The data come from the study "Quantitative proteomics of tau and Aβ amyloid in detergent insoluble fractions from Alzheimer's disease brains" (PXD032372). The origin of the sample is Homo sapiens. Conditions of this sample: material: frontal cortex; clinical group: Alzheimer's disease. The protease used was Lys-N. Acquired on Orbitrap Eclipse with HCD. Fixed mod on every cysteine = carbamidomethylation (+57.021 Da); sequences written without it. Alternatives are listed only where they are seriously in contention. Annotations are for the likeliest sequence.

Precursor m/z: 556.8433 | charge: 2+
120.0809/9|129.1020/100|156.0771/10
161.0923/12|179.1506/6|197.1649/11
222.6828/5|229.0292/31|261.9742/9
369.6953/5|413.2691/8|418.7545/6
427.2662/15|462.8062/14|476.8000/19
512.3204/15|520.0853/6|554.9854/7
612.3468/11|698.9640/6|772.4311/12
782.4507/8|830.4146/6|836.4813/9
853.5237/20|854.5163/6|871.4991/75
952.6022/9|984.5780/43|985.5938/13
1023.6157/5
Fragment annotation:
m/z 161.0923: y(2) +AA
m/z 772.4311: y(7)
m/z 871.4991: y(8) +V
m/z 984.5780: y(9) +I
m/z 853.5237: b(7)
m/z 427.2662: b(7)²⁺
m/z 952.6022: b(8) +V
m/z 476.8000: b(8)²⁺
m/z 512.3204: b(9)²⁺ +A
m/z 418.7545: b(7)-NH3²⁺
Sequence: KIVNRLEVAA (confidence 0.99)
Intensity explained: 44% | From protein: Talin-2 (TLN2, Q9Y4G6) | Position in protein: 915-924 | Taxon: Homo sapiens | Observed mass: 1111.672 Da